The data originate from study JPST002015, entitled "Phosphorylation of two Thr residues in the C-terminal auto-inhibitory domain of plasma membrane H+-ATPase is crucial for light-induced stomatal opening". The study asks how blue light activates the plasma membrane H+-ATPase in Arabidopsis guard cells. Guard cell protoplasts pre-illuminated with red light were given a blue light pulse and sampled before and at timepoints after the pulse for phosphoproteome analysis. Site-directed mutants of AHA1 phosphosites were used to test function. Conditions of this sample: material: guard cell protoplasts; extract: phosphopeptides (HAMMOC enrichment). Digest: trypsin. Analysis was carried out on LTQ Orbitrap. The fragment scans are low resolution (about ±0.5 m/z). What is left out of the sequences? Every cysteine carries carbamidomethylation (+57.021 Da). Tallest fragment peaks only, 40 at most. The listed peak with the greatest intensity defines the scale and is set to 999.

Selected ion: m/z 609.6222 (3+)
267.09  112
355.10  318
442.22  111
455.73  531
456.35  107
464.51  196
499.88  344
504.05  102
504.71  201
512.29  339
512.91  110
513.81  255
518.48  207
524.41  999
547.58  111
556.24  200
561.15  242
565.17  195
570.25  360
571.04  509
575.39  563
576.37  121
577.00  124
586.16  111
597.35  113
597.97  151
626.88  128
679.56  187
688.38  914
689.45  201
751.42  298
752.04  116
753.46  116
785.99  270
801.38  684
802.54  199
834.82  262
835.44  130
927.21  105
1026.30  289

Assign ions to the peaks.
464.51 = b9^2 or b10-98^2; 504.05 = y4; 504.71 = b10-18^2; 513.81 = b10^2; 570.25 = b11^2; 575.39 = y5; 576.37 = y5 M+1; 577.00 = prec-98^3; 586.16 = y16^3 or y10^2; 626.88 = b12^2; 679.56 = y12^2; 688.38 = y6; 689.45 = y6 M+1; 751.42 = y14^2; 785.99 = y15-98^2; 801.38 = y7; 802.54 = y7 M+1; 834.82 = y15^2; 927.21 = b9; 1026.30 = b10

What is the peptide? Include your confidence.
- ASS(ph)GSADRDVILADLEK - 90%
- ASSGS(ph)ADRDVILADLEK - 5%
The fragments leave the site open.

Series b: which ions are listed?
b9, b10, b11 and b12.

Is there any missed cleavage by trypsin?
Yes: after R8 (1 in all).

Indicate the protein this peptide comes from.
Remorin (DBP, O80837), residues 62 to 78.